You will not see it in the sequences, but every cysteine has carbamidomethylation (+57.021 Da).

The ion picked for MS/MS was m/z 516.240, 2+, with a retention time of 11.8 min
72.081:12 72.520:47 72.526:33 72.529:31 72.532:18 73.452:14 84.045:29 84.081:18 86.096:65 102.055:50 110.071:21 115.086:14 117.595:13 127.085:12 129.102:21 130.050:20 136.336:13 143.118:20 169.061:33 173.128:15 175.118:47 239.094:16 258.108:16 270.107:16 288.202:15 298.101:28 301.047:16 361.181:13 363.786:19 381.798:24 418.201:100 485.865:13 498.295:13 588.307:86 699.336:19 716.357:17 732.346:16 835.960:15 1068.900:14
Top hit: EGEQGLGGER
How sure: 99%
Other candidates: none close
Explained intensity: 50%
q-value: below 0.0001
Taxon: Nitrospira moscoviensis
Neutral mass: 1030.465 Da
Annotated peaks: 175.118 y1, 361.181 y3, 418.201 y4, 588.307 y6, 716.357 y7, 699.336 y7-17, 169.061 b2-18, 298.101 b3-18, 102.055 a1, 258.108 int EQ, 84.045 E-18 immonium, 86.096 L/I immonium

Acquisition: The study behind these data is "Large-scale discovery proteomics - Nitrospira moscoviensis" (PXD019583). The material is from Nitrospira moscoviensis. Digestion was done with trypsin. The mass spectrometer was Q Exactive.